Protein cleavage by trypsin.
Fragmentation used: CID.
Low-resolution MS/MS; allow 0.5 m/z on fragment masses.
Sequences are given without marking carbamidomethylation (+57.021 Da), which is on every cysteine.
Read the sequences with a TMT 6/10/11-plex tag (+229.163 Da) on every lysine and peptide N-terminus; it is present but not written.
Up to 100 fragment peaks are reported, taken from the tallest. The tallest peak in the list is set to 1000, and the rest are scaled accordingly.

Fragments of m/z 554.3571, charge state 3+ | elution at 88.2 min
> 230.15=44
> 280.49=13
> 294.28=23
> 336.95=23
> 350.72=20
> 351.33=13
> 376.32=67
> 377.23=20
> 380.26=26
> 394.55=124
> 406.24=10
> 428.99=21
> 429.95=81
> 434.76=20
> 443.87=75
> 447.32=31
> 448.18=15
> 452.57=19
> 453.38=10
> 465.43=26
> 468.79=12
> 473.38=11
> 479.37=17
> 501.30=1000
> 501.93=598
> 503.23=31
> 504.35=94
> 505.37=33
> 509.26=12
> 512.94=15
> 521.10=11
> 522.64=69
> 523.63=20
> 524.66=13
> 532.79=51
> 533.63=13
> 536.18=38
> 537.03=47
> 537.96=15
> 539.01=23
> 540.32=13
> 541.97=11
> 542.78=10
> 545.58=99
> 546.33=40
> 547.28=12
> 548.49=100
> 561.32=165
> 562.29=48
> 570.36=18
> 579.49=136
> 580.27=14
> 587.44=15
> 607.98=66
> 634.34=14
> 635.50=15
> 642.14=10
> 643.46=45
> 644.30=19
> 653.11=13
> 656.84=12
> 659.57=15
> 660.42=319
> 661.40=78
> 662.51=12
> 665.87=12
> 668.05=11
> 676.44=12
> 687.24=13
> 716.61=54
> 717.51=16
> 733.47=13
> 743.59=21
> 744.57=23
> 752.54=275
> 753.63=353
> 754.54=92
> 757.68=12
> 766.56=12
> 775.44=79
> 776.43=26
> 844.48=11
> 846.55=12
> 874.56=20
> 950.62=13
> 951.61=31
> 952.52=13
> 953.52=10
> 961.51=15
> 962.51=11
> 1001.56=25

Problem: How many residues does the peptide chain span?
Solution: A total of 10 residues.

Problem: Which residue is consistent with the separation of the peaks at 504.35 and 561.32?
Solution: Gap of 56.97 observed, consistent with residue mass 57.02 for glycine (G).

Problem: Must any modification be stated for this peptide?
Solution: No modifications to list.

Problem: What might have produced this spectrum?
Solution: KLSVDVGGAK
Probability correct: 0.99

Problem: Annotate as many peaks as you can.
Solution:
- 376.32: y1
- 447.32: y2
- 504.35: y3
- 561.32: y4
- 660.42: y5
- 775.44: y6
- 874.56: y7
- 294.28: b1^2
- 394.55: b3^2
- 443.87: b4^2
- 1001.56: b5
- 501.30: b5^2
- 579.49: b7^2
- 607.98: b8^2
- 548.49: precursor-18^3
- 377.23: y1 13C
- 505.37: y3 13C
- 562.29: y4 13C
- 661.40: y5 13C
- 776.43: y6 13C

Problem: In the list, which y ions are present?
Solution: y1, y2, y3, y4, y5, y6 and y7.

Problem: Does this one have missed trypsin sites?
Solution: After K1; 1 in total.